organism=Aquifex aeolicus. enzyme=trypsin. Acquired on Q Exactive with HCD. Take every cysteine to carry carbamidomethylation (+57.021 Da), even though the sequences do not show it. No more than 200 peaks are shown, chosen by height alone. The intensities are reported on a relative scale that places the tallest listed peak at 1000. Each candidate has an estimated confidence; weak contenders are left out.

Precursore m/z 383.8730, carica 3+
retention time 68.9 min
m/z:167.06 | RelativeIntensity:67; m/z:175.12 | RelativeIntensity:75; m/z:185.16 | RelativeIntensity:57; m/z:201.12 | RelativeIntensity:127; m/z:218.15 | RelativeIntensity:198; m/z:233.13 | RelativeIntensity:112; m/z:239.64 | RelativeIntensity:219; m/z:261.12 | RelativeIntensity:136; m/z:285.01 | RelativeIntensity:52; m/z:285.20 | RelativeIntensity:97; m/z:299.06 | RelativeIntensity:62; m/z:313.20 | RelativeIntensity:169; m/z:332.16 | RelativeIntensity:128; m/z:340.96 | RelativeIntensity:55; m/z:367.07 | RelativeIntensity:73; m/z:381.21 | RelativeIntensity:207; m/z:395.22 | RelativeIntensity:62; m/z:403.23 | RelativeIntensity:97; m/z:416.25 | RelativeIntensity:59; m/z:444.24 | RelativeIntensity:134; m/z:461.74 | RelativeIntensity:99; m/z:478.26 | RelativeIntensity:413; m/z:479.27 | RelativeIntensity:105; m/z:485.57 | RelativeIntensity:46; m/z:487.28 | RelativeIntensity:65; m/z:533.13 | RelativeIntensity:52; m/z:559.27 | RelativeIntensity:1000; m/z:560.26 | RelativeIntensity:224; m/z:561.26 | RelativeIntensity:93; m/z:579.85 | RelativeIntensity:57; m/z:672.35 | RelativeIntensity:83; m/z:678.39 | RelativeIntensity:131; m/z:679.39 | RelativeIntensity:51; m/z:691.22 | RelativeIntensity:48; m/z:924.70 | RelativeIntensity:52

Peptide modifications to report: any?
Nope.

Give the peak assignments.
218.15  y2+ +AK
381.21  y3+ +Y
478.26  y4+ +P
239.64  y4++
313.20  b3+ +RGV
444.24  b4+ +M
559.27  b5+ +D
672.35  b6+ +L
201.12  y2-NH3+
285.20  a3+
233.13  int. PY-CO
261.12  int. PY
332.16  int. PYA
479.27  y4+ isotope
560.26  b5+ isotope

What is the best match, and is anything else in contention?
RGVMDLPYAK (secure, 99%)

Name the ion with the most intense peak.
The peak at m/z 559.27 is the ion b5+, which here means the first 5 residues (RGVMD), charge 1+.

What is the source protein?
Ferredoxin oxidoreductase beta subunit (forB1, O67255), residues 34 to 43.